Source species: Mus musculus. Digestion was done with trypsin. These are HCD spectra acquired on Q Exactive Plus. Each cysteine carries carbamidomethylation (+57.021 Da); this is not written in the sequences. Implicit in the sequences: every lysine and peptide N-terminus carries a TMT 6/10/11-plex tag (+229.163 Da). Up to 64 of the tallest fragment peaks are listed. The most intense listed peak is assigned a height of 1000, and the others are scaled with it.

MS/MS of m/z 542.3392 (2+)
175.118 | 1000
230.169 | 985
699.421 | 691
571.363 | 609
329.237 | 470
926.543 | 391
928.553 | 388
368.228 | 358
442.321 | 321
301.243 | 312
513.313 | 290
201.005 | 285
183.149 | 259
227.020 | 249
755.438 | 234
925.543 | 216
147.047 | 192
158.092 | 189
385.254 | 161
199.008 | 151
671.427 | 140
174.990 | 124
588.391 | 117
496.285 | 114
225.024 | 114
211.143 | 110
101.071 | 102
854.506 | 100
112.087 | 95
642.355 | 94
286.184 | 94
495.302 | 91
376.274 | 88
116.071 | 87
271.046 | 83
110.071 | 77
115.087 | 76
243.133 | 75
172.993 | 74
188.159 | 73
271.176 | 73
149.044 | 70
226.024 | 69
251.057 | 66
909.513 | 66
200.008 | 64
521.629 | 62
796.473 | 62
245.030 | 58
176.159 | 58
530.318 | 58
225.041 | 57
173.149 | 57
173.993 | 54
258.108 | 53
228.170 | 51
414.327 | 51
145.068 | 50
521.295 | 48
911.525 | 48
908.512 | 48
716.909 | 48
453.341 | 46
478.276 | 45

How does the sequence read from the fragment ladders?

With a charge of 2+, the precursor at m/z 542.3392 amounts to 1082.664 Da as a neutral molecule.

Start at 19.018 (water plus a proton) and follow the y series from the C-terminus:
y1 175.118: +156.100 = R
y3 385.254: +210.136 = a gap consistent with L/I + P
y4 513.313: +128.059 = Q
y5 642.355: +129.042 = E
y6 755.438: +113.083 = L/I
Difference between MH+ and the last y ion: 328.23 = V with the terminal +229.16

b series read N-terminus first; origin at a proton (1.007):
b1 329.237: +328.230 = V with the terminal +229.16
b2 442.321: +113.084 = L/I
b3 571.363: +129.042 = E
b4 699.421: +128.058 = Q
b5 796.473: +97.052 = P
The gap from the last b ion to the whole peptide (MH+, less water) is 269.19, which corresponds to a gap consistent with L/I + R

From b 796.473, y 175.118 and the neutral mass: 113.09 = L/I

The matching sequence is VIEQPIR, which has a calculated mass of 1082.665 Da. Caveat: nothing in these steps tells L from I.

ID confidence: near certain, 99%
Explained peaks:
- 101.071: immonium Q
- 112.087: immonium R-NH3
- 158.092: y1-NH3
- 175.118: y1
- 183.149: internal PI-CO
- 211.143: internal PI
- 230.169: cleaved tag
- 243.133: internal IE
- 258.108: internal EQ
- 271.176: y2-NH3
- 301.243: a1
- 329.237: b1
- 368.228: y3-NH3
- 385.254: y3
- 414.327: a2
- 442.321: b2
- 495.302: y4-H2O
- 496.285: y4-NH3
- 513.313: y4
- 571.363: b3
- 642.355: y5
- 671.427: a4
- 699.421: b4
- 755.438: y6
- 796.473: b5